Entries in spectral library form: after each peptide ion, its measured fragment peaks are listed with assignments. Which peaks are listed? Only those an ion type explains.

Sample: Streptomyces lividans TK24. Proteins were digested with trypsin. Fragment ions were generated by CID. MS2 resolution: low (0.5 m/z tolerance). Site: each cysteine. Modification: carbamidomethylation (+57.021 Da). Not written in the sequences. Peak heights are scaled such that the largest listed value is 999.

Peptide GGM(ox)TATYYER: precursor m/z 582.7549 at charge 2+
175.31,54 = y1
363.47,213 = b4
416.57,540 = b5-H2O
434.59,419 = b5
449.49,84 = y3-H2O
467.66,299 = y3
517.51,80 = b6-H2O
535.42,125 = b6
630.50,660 = y4
680.48,166 = b7-H2O
698.48,66 = b7
731.51,999 = y5
732.49,183 = y5 iso1
802.58,305 = y6
803.46,136 = y6 iso1
903.92,401 = y7
Estimated confidence: probable, 95%